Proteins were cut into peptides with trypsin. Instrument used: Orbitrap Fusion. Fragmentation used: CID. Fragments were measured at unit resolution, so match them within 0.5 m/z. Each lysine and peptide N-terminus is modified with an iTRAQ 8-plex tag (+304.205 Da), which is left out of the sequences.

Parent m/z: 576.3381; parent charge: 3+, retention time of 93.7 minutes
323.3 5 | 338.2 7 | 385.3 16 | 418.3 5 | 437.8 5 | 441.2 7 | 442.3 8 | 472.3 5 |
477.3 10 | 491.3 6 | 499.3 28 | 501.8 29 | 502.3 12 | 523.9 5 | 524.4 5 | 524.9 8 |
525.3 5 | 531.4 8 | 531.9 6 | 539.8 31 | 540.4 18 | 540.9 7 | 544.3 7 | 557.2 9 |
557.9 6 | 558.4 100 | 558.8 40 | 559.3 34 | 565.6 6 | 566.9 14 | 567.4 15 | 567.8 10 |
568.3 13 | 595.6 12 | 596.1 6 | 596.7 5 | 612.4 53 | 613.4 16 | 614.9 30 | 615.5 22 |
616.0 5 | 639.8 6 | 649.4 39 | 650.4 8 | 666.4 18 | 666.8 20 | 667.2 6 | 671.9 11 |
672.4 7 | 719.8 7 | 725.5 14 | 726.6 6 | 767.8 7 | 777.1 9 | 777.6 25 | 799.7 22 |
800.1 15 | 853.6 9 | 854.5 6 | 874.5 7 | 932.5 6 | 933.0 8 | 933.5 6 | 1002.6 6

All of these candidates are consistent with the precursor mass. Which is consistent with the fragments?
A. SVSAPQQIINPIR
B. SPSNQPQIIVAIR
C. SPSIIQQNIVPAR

SVSAPQQIINPIR (A). Match counts for b and y ions: 10 for A, 0 for B and 1 for C.

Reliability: 99%
Fragment annotation:
385.3: y3
437.8: b6^2
499.3: y4
501.8: b7^2
539.8: y9^2
558.4: b8^2
612.4: y5
613.4: y5 iso1
614.9: b9^2
649.4: b4
650.4: b4 iso1
671.9: b10^2
725.5: y6
726.6: y6 iso1
777.1: b12^2
853.6: y7
854.5: y7 iso1
874.5: b6
1002.6: b7